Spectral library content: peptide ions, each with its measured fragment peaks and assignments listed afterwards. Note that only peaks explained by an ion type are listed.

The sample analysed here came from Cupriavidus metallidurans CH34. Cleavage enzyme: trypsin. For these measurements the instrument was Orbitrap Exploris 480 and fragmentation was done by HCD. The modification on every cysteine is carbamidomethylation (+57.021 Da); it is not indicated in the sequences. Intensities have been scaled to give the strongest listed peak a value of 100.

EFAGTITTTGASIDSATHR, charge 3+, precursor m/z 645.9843
175.119;58 [y1]
212.103;26 [int(AGT-H2O)]
230.113;19 [int(AGT)]
249.123;100 [a2]
259.108;21 [b2-H2O]
277.118;27 [b2]
330.144;24 [b3-H2O]
413.224;15 [y3]
488.212;22 [b5-H2O]
558.274;17 [y11^2]
571.296;57 [y5]
659.331;12 [y13^2]
686.319;66 [y6]
799.405;30 [y7]
886.430;61 [y8]
957.478;25 [y9]
1014.497;69 [y10]
1115.543;47 [y11]
1216.587;31 [y12]
1317.625;29 [y13]
Assignment confidence: confident, 99%

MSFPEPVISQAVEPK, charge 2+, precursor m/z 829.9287
191.085;13 [a2]
201.069;16 [b2-H2O]
219.080;24 [b2]
226.155;17 [y2-H2O]
244.165;100 [y2]
287.136;10 [int(SQA)]
310.212;18 [int(PVI)]
348.137;28 [b3-H2O]
355.199;31 [y3-H2O]
366.151;9 [b3]
373.211;13 [y3]
374.168;10 [int(FPE)]
423.223;11 [int(PEPV)]
534.307;33 [y10^2]
596.344;16 [int(PVISQA)]
758.407;43 [y7]
871.488;30 [y8]
970.544;14 [y9]
1067.607;99 [y10]
1196.640;10 [y11]
1293.706;37 [y12]
Assignment confidence: confident, 99%